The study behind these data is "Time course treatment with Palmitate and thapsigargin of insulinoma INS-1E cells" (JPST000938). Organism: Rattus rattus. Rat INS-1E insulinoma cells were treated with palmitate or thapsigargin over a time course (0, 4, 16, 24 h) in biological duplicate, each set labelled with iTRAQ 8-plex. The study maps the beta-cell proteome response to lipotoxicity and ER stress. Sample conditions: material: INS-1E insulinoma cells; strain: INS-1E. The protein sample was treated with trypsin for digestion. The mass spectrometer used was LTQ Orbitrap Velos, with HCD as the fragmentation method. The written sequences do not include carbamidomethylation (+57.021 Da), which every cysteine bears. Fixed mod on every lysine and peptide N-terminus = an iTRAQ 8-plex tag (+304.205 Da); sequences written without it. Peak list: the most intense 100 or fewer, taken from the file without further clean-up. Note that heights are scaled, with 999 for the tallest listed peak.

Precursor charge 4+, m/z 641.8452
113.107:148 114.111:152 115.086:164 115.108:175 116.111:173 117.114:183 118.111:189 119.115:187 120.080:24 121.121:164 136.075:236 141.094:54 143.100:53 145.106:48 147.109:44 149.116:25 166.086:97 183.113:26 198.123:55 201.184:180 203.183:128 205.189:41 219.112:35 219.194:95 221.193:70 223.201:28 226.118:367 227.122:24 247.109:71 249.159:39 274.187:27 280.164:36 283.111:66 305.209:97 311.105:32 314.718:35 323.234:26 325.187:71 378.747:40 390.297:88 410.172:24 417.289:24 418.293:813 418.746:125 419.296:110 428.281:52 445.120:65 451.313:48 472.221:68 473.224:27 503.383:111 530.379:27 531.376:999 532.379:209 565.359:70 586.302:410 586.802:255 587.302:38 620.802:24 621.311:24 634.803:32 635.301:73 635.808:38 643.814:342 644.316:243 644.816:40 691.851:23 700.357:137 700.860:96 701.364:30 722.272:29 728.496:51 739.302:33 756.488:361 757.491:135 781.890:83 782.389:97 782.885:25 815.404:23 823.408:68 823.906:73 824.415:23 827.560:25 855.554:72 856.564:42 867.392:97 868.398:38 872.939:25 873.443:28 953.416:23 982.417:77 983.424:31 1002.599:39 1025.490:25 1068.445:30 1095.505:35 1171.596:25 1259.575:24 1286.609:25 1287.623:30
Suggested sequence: LLPQVM(ox)YLDGYDRDNK, probability 99%
Calculated mass: 2563.3566 Da
Precursor error: -1.9 ppm
Share of listed intensity explained: 78%
Backbone bonds with an ion: 11 of 15
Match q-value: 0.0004
Observed mass: 2563.352 Da
Residues the ladder does not order: P3-Q4, G10-D12, R13-D14
What each peak is: y1 = 451.313, y2 = 565.359, y4++ = 418.746, y7 = 1171.596, y7++ = 586.302, y8 = 1286.609, y8++ = 643.814, y9++ = 700.357, y10++ = 781.890, b1 = 418.293, b2 = 531.376, b4 = 756.488, b5 = 855.554, b6 = 1002.599, y8-H2O++ = 634.803, y8-NH3++ = 635.301, y9-NH3++ = 691.851, a1 = 390.297, a2 = 503.383, a4 = 728.496, a5 = 827.560, int. PQ-CO = 198.123, int. VM(ox)-CO = 219.112, int. PQ = 226.118, int. VM(ox) = 247.109, int. M(ox)Y-CO = 283.111, int. M(ox)Y = 311.105, int. PQV = 325.187, int. VM(ox)Y = 410.172, int. PQVM(ox) = 472.221, immonium Y = 136.075, cleaved tag = 305.209, tag reporter = 113.107, tag reporter = 114.111, tag reporter = 115.108, tag reporter = 116.111, tag reporter = 117.114, tag reporter = 118.111, tag reporter = 119.115, tag reporter = 121.121, int. PQ M+1 = 227.122, b1 M+1 = 419.296, int. PQVM(ox) M+1 = 473.224, b2 M+1 = 532.379, y7++ M+1 = 586.802, y7++ M+2 = 587.302, y8-NH3++ M+1 = 635.808, y8++ M+1 = 644.316, y8++ M+2 = 644.816, y9++ M+1 = 700.860, y9++ M+2 = 701.364, b4 M+1 = 757.491, y10++ M+1 = 782.389, y10++ M+2 = 782.885, b5 M+1 = 856.564, y8 M+1 = 1287.623